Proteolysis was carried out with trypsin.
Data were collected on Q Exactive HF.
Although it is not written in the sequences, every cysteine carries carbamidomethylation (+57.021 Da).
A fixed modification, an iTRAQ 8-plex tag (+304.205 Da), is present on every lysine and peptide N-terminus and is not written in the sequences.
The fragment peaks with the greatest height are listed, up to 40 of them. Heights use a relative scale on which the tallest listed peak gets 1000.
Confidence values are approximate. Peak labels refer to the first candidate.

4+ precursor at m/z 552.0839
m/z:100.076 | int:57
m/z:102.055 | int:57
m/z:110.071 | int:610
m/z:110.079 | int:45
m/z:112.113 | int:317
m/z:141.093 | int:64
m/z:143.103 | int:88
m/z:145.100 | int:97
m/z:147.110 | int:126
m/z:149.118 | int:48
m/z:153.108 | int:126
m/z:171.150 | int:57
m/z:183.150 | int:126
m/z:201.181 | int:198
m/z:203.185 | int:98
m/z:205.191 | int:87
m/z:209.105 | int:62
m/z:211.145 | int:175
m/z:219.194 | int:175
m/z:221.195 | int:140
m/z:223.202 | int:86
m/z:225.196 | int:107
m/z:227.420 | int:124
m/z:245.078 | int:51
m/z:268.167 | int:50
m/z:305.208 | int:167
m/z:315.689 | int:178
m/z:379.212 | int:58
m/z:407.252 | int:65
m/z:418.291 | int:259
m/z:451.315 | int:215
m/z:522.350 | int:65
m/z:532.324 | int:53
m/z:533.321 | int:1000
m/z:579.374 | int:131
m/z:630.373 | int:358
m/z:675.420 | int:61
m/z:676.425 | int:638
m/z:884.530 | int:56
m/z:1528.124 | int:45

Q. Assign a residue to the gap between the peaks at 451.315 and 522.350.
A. The residue matching the gap of 71.035 is alanine (A), residue mass 71.037.

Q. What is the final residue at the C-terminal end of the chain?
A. It is lysine (K).

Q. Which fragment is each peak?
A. 451.315 -> y_1, 522.350 -> y_2, 579.374 -> y_3, 676.425 -> y_4, 418.291 -> b_1, 533.321 -> b_2, 630.373 -> b_3, 110.071 -> immonium H, 305.208 -> tag ion

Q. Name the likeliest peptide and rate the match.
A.
  IDPPPLITAVAHPGAK | almost certain, 99%

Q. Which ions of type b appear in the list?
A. b1, b2 and b3.